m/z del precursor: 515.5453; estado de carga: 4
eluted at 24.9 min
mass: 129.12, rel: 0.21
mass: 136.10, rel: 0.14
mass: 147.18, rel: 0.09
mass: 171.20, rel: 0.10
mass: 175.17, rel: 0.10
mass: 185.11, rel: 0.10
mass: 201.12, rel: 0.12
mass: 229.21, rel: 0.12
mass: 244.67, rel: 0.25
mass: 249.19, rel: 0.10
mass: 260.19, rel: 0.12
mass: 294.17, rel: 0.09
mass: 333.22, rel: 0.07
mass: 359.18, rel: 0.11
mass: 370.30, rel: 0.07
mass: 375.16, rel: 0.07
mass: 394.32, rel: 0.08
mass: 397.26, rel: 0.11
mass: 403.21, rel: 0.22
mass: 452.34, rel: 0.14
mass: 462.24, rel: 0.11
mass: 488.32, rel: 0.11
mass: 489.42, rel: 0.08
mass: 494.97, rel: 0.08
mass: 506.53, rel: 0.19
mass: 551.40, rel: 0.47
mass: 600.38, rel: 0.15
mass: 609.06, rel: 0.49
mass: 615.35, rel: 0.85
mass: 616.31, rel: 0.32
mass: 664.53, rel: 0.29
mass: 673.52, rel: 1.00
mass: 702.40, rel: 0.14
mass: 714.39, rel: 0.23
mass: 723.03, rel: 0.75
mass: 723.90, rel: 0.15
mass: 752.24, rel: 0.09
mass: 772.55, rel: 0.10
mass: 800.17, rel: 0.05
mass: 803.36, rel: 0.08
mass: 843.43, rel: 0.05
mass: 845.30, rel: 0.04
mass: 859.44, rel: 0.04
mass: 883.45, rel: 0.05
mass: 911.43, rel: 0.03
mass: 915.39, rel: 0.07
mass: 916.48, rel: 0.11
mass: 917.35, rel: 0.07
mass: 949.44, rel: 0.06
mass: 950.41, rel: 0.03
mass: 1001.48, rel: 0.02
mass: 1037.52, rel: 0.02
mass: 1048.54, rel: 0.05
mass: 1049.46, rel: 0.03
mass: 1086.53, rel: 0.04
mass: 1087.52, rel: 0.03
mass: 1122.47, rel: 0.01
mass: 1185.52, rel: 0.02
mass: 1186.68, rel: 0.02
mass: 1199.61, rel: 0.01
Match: M(+15.99)RVLVVEDNALLRHHLK (0.99)
PTMs: oxidation on M1 | Chemical formula: C90H155N29O24S | Intensity explained: 64% | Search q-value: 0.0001 | Residues the ladder does not order: M1-V3, N9-A10, L12-H14
Peaks accounted for: 129.12 [y1-18], 147.18 [y1], 260.19 [y2], 375.16 [a3], 397.26 [y3], 403.21 [b3], 488.32 [a4], 551.40 [y9^2], 609.06 [y10^2], 615.35 [b5], 616.31 [b5 isotope], 664.53 [y11-18^2], 673.52 [y11^2], 714.39 [b6], 723.03 [y12^2], 772.55 [y13^2], 803.36 [y6], 843.43 [b7], 916.48 [y7], 917.35 [y7 isotope]

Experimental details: The proteins underwent trypsin digestion. Mass spectrometer Orbitrap Fusion, fragmentation HCD. Fragments were measured at unit resolution, so match them within 0.5 m/z.